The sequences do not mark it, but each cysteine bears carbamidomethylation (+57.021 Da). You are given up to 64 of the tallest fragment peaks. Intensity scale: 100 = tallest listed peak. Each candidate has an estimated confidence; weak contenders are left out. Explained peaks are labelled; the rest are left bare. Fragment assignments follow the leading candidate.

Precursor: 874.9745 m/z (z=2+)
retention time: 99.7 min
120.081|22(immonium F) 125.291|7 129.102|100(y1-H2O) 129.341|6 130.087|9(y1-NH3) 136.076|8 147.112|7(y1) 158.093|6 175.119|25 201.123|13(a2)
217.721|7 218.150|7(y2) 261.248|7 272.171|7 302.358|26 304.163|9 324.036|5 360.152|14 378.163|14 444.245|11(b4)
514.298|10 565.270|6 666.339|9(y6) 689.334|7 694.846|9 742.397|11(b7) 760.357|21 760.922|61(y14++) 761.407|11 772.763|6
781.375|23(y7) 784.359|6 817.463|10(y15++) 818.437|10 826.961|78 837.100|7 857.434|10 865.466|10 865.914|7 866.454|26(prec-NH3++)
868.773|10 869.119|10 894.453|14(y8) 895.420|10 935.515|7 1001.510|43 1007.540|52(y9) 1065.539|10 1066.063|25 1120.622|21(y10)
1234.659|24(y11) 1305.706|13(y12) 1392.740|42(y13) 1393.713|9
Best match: DIKSANILLDEAFTAK (confidence 0.99)
Modified residues: none; Chemical formula: C78H129N19O26; Calculated mass: 1747.9356 Da; Share of listed intensity explained: 51%; Cleavages seen: 12 of 15; Protein match: Interleukin-1 receptor-associated kinase 4 (IRAK4, Q9NWZ3)

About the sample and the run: The origin of the sample is Homo sapiens. Sample details: material: cultured breast cancer cells. enzyme=trypsin. The method of fragmentation was HCD.